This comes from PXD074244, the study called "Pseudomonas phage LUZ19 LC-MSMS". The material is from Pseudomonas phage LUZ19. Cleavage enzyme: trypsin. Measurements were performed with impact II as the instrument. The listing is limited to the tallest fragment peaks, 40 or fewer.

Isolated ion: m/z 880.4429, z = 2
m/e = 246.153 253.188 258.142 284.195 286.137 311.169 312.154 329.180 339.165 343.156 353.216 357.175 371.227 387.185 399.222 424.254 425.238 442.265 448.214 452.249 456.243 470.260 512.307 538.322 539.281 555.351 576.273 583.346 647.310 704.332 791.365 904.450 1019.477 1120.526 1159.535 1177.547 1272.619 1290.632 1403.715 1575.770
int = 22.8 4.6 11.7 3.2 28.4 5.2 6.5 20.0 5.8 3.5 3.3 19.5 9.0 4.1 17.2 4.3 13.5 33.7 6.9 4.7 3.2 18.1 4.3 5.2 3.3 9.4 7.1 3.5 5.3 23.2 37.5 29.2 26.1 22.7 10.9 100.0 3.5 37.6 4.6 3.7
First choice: LADGLLGTDLSGAQSDAR
Reliability: high
Modified residues: none | Monoisotopic mass: 1758.8748 Da | Share of listed intensity explained: 82% | Bond coverage: 13 of 17 | Organism: Pseudomonas phage | Observed mass: 1758.871 Da | Order not fixed by the main ion series: L1-A2, D3-G4, S15-D16, A17-R18
Ions assigned:
m/z 246.153: y2 +AR
m/z 448.214: y4 +SD
m/z 576.273: y5 +Q
m/z 647.310: y6 +A
m/z 704.332: y7 +G
m/z 791.365: y8 +S
m/z 904.450: y9 +L
m/z 1019.477: y10 +D
m/z 1120.526: y11 +T
m/z 1177.547: y12 +G
m/z 1290.632: y13 +L
m/z 1403.715: y14 +L
m/z 1575.770: y16 +DG
m/z 357.175: b4
m/z 470.260: b5 +L
m/z 583.346: b6 +L
m/z 1159.535: y12-H2O
m/z 1272.619: y13-H2O
m/z 339.165: b4-H2O
m/z 452.249: b5-H2O
m/z 329.180: a4
m/z 442.265: a5
m/z 555.351: a6
m/z 284.195: internal GLL
m/z 387.185: internal LGTD
m/z 399.222: internal DGLL